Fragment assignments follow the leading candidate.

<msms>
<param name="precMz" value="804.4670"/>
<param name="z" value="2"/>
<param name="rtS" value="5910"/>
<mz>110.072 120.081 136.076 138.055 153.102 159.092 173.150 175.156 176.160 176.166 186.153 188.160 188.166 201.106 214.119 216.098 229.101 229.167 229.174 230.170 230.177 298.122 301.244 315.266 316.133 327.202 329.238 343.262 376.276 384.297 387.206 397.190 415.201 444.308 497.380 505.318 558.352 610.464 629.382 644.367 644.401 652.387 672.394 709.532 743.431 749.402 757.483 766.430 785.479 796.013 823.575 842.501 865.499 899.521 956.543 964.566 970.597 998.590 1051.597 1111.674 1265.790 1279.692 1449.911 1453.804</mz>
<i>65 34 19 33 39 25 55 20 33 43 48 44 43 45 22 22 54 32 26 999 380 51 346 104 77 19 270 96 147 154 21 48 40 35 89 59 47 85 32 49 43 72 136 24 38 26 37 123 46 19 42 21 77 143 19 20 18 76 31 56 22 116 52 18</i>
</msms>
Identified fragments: immonium F (120.081); whole tag (230.170); internal-PMS-H2O (298.122); a_1 (301.244); internal-PMS (316.133); b_1 (329.238); y_1 (376.276); internal-PMSV (415.201); y_2 (505.318); b_4 (644.367); y_3 (652.387); b_5 (743.431); y_4-NH3 (749.402); y_4 (766.430); b_6 (842.501); y_5 (865.499); b_7 (956.543); y_6 (964.566); y_7 (1051.597); y_9 (1279.692)
Rank 1: (+229.16)-VPMSVVNFEK(+229.16)
Confidence in the match: 99%
Modified residues: a TMT 6/10/11-plex tag on the N-terminus and a TMT 6/10/11-plex tag on K10
Monoisotopic mass: 1606.9158 Da
Mass error: +2.2 ppm
Intensity explained: 51%
Bonds covered: 8 of 9
Protein: Large ribosomal subunit protein bL9m (MRPL9, Q9BYD2)
Residues: 233-242
Precursor neutral mass: 1606.919 Da
Residues whose order the peaks leave open: P2-M3

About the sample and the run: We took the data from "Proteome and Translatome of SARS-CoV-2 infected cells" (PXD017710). The biological source of the sample is Homo sapiens. The sample: run type: fraction series; material: cells; fraction: 7. The proteins had been digested by trypsin. Spectra from Q Exactive HF, fragmentation method HCD.